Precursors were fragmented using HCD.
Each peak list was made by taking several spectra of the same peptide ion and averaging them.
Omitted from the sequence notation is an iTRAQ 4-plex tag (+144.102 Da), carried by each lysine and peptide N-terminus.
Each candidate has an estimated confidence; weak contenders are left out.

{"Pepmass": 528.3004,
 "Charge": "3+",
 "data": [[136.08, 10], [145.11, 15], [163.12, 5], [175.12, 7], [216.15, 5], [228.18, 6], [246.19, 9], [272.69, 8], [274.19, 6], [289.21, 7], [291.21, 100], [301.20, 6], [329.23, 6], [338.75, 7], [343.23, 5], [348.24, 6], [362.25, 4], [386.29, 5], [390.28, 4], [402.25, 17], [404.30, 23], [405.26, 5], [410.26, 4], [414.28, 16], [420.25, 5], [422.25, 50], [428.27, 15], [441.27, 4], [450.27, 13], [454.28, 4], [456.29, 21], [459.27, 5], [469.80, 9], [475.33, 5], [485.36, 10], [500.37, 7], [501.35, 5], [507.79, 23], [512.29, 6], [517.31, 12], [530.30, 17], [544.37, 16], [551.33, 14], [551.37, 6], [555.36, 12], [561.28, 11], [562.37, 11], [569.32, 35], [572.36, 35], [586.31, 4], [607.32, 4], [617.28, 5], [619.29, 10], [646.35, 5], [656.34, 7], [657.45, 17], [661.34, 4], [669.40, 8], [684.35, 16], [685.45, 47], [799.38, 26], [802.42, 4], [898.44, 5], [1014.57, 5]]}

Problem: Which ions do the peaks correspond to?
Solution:
- 291.21: y1
- 422.25: y2
- 569.32: y3
- 684.35: y4
- 799.38: y5
- 898.44: y6
- 459.27: b3
- 572.36: b4
- 685.45: b5
- 343.23: b5^2
- 450.27: b7^2
- 1014.57: b8
- 507.79: b8^2
- 274.19: y1-17
- 441.27: b3-18
- 544.37: a4
- 657.45: a5
- 145.11: intact tag

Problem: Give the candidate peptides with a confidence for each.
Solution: RGTILVDDFMK
Conf.: near certain, 99%